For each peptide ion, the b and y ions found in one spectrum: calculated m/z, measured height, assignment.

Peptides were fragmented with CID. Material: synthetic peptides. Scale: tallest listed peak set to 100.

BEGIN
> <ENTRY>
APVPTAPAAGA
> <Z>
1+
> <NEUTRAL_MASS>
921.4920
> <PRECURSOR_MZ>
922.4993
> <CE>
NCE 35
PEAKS
386.20 / 26.00 [y5+]
457.24 / 9.00 [y6+]
466.27 / 5.00 [b5+]
537.30 / 34.01 [b6+]
634.36 / 3.00 [b7+]
655.34 / 100.00 [y8+]
705.39 / 10.00 [b8+]
754.41 / 8.00 [y9+]
776.43 / 30.00 [b9+]
833.45 / 17.00 [b10+]
851.46 / 4.00 [y10+]
END

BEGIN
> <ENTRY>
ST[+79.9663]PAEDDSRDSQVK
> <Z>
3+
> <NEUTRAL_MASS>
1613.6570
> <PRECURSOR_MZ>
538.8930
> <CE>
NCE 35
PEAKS
269.05 / 14.00 [b2+]
410.22 / 52.00 [y7++]
437.14 / 1.00 [b4+]
461.27 / 2.00 [y4+]
467.73 / 6.00 [y8++]
520.19 / 2.00 [b9++]
525.25 / 4.00 [y9++]
589.77 / 3.00 [y10++]
621.22 / 1.00 [b11++]
625.29 / 3.00 [y11++]
673.81 / 100.00 [y12++]
681.21 / 2.00 [b6+]
796.24 / 3.00 [b7+]
END

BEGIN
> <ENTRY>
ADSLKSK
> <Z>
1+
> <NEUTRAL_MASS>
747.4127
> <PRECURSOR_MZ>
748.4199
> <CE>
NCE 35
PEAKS
234.14 / 2.00 [y2+]
274.10 / 12.00 [b3+]
362.24 / 10.00 [y3+]
387.19 / 16.00 [b4+]
475.32 / 4.00 [y4+]
515.28 / 16.00 [b5+]
562.36 / 100.00 [y5+]
602.31 / 46.00 [b6+]
END

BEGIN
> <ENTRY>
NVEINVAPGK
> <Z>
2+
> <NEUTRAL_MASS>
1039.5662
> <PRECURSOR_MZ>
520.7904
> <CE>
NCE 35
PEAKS
204.13 / 1.75 [y2+]
214.12 / 35.08 [b2+]
301.19 / 64.89 [y3+]
343.16 / 17.54 [b3+]
349.71 / 3.51 [y7++]
372.22 / 29.83 [y4+]
414.23 / 7.02 [y8++]
456.25 / 15.78 [b4+]
463.77 / 33.33 [y9++]
471.29 / 12.28 [y5+]
570.29 / 5.26 [b5+]
585.34 / 19.30 [y6+]
669.36 / 31.57 [b6+]
698.42 / 33.33 [y7+]
740.39 / 31.57 [b7+]
827.46 / 100.00 [y8+]
837.45 / 1.75 [b8+]
END

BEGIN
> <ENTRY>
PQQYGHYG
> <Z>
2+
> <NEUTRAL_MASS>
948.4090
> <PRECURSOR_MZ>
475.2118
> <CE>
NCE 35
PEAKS
217.10 / 1.00 [y4++]
226.12 / 54.98 [b2+]
239.10 / 42.99 [y2+]
298.63 / 1.00 [y5++]
354.18 / 30.00 [b3+]
356.16 / 100.00 [b6++]
376.16 / 10.00 [y3+]
426.69 / 8.00 [y7++]
433.18 / 26.00 [y4+]
437.70 / 79.00 [b7++]
517.24 / 11.00 [b4+]
574.26 / 6.00 [b5+]
596.25 / 37.01 [y5+]
711.32 / 89.99 [b6+]
724.30 / 56.01 [y6+]
852.36 / 11.00 [y7+]
END

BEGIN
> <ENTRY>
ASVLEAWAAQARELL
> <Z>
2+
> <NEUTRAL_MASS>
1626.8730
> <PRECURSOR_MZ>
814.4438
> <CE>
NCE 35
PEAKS
500.27 / 2.00 [b5+]
529.29 / 11.00 [y9++]
530.33 / 6.00 [y4+]
571.31 / 4.00 [b6+]
601.37 / 6.00 [y5+]
627.83 / 6.00 [b12++]
685.88 / 6.00 [y12++]
692.35 / 39.99 [b13++]
729.43 / 8.00 [y6+]
735.41 / 11.00 [y13++]
748.90 / 58.98 [b14++]
757.39 / 100.00 [b7+]
778.93 / 5.00 [y14++]
800.46 / 7.00 [y7+]
828.43 / 3.00 [b8+]
871.50 / 6.00 [y8+]
899.46 / 4.00 [b9+]
1027.52 / 4.00 [b10+]
1057.58 / 6.00 [y9+]
1098.56 / 4.00 [b11+]
1128.62 / 3.00 [y10+]
1254.66 / 3.00 [b12+]
1257.66 / 2.00 [y11+]
1383.70 / 2.00 [b13+]
END

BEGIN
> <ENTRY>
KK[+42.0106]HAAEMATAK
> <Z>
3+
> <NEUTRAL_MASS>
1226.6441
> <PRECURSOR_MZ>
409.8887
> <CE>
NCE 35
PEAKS
147.11 / 16.00 [y1+]
195.62 / 8.00 [y4++]
218.15 / 23.00 [y2+]
218.64 / 7.00 [b3++]
254.16 / 49.00 [b4++]
261.14 / 6.00 [y5++]
289.67 / 91.99 [b5++]
299.21 / 10.00 [b2+]
319.20 / 18.01 [y3+]
325.66 / 5.00 [y6++]
354.20 / 72.02 [b6++]
361.18 / 11.00 [y7++]
390.23 / 70.02 [y4+]
396.70 / 22.00 [y8++]
419.72 / 24.00 [b7++]
436.27 / 62.01 [b3+]
455.23 / 24.00 [b8++]
465.23 / 8.00 [y9++]
505.76 / 28.00 [b9++]
507.30 / 25.00 [b4+]
521.28 / 70.02 [y5+]
541.28 / 34.01 [b10++]
550.28 / 39.99 [y10++]
578.34 / 12.00 [b5+]
650.32 / 100.00 [y6+]
707.38 / 4.00 [b6+]
721.35 / 34.01 [y7+]
792.39 / 7.00 [y8+]
909.46 / 1.00 [b8+]
END

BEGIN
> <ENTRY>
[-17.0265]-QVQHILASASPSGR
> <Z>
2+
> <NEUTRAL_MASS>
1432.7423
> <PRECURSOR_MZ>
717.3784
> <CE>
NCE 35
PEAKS
339.17 / 1.00 [b3+]
416.23 / 18.99 [y4+]
476.23 / 46.00 [b4+]
503.26 / 21.00 [y5+]
548.30 / 12.00 [y11++]
574.29 / 16.00 [y6+]
589.31 / 58.01 [b5+]
612.33 / 1.00 [y12++]
661.33 / 46.00 [y7+]
702.39 / 37.01 [b6+]
732.36 / 52.00 [y8+]
773.43 / 31.01 [b7+]
845.45 / 100.00 [y9+]
860.46 / 5.00 [b8+]
931.50 / 2.00 [b9+]
958.53 / 25.00 [y10+]
1018.53 / 8.00 [b10+]
1095.59 / 5.00 [y11+]
END

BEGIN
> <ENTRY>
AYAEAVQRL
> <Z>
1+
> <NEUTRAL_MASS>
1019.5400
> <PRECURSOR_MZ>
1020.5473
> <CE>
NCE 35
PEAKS
435.19 / 6.25 [b4+]
506.22 / 15.62 [b5+]
515.33 / 3.12 [y4+]
586.37 / 100.00 [y5+]
605.29 / 15.62 [b6+]
715.41 / 6.25 [y6+]
733.35 / 6.25 [b7+]
786.45 / 6.25 [y7+]
889.45 / 46.88 [b8+]
END

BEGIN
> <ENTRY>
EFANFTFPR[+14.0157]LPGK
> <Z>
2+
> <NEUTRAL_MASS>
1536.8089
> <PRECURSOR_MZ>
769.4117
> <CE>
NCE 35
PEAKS
277.12 / 3.00 [b2+]
301.19 / 18.99 [y3+]
348.16 / 2.00 [b3+]
414.27 / 5.00 [y4+]
414.76 / 2.00 [y7++]
462.20 / 4.00 [b4+]
465.28 / 2.00 [y8++]
538.82 / 6.00 [y9++]
562.78 / 4.00 [b9++]
584.39 / 6.00 [y5+]
595.84 / 21.00 [y10++]
609.27 / 8.00 [b5+]
631.36 / 33.01 [y11++]
667.85 / 2.00 [b11++]
681.44 / 100.00 [y6+]
696.36 / 2.00 [b12++]
704.89 / 18.99 [y12++]
710.31 / 9.00 [b6+]
828.51 / 43.99 [y7+]
857.38 / 6.00 [b7+]
929.56 / 73.00 [y8+]
1076.63 / 29.00 [y9+]
1124.55 / 7.00 [b9+]
1190.67 / 10.00 [y10+]
1237.64 / 35.01 [b10+]
1261.71 / 4.00 [y11+]
1391.71 / 3.00 [b12+]
END